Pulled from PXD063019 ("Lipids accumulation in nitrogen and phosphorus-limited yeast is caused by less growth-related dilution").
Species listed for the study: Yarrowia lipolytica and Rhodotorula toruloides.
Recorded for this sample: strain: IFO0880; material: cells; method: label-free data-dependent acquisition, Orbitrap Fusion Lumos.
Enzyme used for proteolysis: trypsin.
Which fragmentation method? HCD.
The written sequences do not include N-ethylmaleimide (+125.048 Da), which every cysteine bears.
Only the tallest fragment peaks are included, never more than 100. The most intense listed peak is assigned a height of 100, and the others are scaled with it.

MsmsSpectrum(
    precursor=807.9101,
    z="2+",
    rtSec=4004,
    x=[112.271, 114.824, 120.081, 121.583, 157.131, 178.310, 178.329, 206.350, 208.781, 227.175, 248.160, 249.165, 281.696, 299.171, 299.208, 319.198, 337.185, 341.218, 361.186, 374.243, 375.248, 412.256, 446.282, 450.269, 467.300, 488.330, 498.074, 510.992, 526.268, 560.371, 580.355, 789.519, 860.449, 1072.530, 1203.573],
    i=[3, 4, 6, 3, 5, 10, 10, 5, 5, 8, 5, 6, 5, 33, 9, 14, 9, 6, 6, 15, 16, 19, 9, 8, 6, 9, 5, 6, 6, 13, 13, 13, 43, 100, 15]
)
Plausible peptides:
#1 ALNLMPDPTGLGNSSK | 0.60
#2 ALNLMPDPTGIGNSSK | 0.30
Mass alone cannot separate the I and L versions.
Neutral mass: 1613.806 Da
Peaks accounted for, assuming the first:
y9: 860.45
y11: 1072.53
y12: 1203.57
b3: 299.17
b4: 412.26
b5-NH3: 526.27
int. LNL: 341.22